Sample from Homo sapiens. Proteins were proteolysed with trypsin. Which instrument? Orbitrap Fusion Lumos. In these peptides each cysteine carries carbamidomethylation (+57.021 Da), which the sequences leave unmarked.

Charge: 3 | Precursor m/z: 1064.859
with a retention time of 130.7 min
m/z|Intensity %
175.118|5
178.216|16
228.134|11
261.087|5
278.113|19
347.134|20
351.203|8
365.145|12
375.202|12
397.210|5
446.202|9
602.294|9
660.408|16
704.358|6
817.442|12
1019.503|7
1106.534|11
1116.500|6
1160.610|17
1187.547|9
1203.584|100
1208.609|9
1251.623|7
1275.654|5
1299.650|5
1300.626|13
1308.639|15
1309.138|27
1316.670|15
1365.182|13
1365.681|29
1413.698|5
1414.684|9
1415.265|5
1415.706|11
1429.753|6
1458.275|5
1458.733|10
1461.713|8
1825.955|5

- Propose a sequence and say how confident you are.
  YNSVLNSCCLRPDLAILPSSDLTEIGER
Confidence: very high, 99%

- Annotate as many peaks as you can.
  y11 (1203.58), y24++ M+1 (1365.68), y23++ M+1 (1309.14), b3-H2O (347.13), b2 (278.11), y12 (1316.67), y23++ (1308.64), y24++ (1365.18), b3 (365.15), y7 (817.44), y10 (1106.53), b4-H2O (446.20), y11++ (602.29), y22++ (1251.62), y9 (1019.50), y13 (1429.75), y6 (704.36), y1 (175.12), internal PDLA (397.21), y12-NH3 (1299.65), y17 (1825.96), b2-NH3 (261.09)
Likely interfering peptide: VQFMYGEDPSNAMPVIFGK [z=2] - b2 (228.13), y3 (351.20), b3 (375.20), y6 (660.41), y11 (1160.61), y14 (1461.71)